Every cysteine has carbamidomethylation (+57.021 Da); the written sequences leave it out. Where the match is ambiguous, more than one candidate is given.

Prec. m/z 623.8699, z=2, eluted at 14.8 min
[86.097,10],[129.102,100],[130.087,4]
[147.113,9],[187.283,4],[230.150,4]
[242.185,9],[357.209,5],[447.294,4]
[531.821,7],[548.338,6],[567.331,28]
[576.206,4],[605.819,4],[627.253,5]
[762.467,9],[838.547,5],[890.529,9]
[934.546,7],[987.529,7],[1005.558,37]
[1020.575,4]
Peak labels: y(1) (147.113), y(4) (447.294), y(5) (548.338), y(7) (762.467), y(9) (890.529), y(10) (1005.558), y(11)²⁺ (567.331), b(2) (242.185), b(3) (357.209), y(1)-H2O (129.102), y(1)-NH3 (130.087), y(10)-H2O (987.529), int. TK (230.150), imm. L/I (86.097)
Sequences that fit:
1) LKDGATLTATKK	90%
PTMs: none
Chemical formula: C54H99N15O18
Calculated mass: 1245.7293 Da
Precursor mass error: -3.2 ppm
Share of listed intensity explained: 85%
Cleavages seen: 7 of 11
Observed mass: 1245.725 Da
Stretches of unproven order: G4-A5, T6-L7, A9-K11

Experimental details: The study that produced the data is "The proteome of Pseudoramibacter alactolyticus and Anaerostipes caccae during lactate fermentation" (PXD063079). The study covers Anaerostipes caccae and Pseudoramibacter alactolyticus. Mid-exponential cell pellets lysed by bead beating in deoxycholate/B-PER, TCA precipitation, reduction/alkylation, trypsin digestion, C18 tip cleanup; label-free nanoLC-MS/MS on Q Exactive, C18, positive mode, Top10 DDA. Sample details: material: cells; time: mid-exponential phase. Digested with trypsin. Acquisition: HCD on Q Exactive.